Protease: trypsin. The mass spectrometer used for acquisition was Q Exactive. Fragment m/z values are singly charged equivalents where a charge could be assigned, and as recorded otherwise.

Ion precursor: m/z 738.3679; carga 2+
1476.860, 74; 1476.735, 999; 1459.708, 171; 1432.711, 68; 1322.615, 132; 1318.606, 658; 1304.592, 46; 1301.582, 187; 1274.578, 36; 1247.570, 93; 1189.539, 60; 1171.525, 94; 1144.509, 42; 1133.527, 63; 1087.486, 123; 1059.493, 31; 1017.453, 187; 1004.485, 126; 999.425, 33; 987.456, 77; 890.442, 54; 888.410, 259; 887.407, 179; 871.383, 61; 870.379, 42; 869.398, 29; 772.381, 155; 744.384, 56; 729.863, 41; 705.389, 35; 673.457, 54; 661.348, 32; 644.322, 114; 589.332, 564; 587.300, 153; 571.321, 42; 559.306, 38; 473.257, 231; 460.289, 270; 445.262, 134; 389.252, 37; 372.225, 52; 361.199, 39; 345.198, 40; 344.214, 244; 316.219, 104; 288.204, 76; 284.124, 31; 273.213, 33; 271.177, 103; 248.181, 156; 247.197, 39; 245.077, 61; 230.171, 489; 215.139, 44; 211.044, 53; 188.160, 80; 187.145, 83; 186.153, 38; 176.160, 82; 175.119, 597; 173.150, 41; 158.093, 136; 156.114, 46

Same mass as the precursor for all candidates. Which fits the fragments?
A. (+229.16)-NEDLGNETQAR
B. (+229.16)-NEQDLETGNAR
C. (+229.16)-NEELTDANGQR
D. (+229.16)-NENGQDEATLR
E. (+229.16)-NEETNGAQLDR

D ((+229.16)-NENGQDEATLR). Totals of matched b and y ions: 3 for A, 3 for B, 3 for C, 12 for D and 3 for E.

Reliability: 0.99
Peak assignments: 158.093 = y1-NH3, 175.119 = y1, 187.145 = int. TL-CO, 215.139 = int. TL, 230.171 = whole tag, 245.077 = int. DE, 271.177 = y2-NH3, 288.204 = y2, 316.219 = a1, 344.214 = b1, 372.225 = y3-NH3, 389.252 = y3, 445.262 = a2, 460.289 = y4, 473.257 = b2, 559.306 = a3, 571.321 = y5-H2O, 587.300 = b3, 589.332 = y5, 644.322 = b4, 729.863 = precursor-NH3++, 744.384 = a5, 772.381 = b5, 869.398 = b6-H2O, 870.379 = b6-NH3, 887.407 = b6, 999.425 = b7-NH3, 1059.493 = a8, 1087.486 = b8